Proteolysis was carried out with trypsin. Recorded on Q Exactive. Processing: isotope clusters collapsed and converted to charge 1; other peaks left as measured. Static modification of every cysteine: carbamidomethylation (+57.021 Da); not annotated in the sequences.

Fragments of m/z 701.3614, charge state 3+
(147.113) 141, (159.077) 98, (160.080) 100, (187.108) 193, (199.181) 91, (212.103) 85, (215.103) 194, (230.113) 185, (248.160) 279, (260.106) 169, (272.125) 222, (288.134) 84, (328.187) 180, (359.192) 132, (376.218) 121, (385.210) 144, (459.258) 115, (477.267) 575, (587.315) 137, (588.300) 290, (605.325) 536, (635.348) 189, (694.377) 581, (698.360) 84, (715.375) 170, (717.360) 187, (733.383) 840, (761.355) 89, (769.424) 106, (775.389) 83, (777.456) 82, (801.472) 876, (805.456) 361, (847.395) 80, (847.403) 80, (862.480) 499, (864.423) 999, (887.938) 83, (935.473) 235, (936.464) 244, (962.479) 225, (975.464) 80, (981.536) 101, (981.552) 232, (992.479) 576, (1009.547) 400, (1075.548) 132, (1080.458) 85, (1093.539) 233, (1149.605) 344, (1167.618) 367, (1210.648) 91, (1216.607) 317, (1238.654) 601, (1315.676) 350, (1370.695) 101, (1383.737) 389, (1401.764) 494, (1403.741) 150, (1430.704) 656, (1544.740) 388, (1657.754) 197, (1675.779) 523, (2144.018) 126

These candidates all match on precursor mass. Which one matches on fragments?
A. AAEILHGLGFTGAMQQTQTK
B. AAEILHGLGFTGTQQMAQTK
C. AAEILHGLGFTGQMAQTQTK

Final answer: A, AAEILHGLGFTGAMQQTQTK. The b and y ions that match come to 18 for A, 13 for B and 15 for C.

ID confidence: very strong
Peaks accounted for: 147.113 [y1], 159.077 [int(TG)], 212.103 [int(QT-H2O)], 230.113 [int(QT)], 248.160 [y2], 260.106 [int(MQ)], 272.125 [b3], 359.192 [y3-NH3], 376.218 [y3], 385.210 [b4], 459.258 [y4-H2O], 477.267 [y4], 587.315 [y5-H2O], 588.300 [y5-NH3], 605.325 [y5], 635.348 [b6], 715.375 [y6-H2O], 733.383 [y6], 777.456 [a8], 805.456 [b8], 847.395 [y7-NH3], 862.480 [b9], 864.423 [y7], 935.473 [y8], 975.464 [y9-NH3], 981.552 [a10], 992.479 [y9], 1009.547 [b10], 1093.539 [y10], 1149.605 [b12-H2O], 1167.618 [b12], 1238.654 [b13]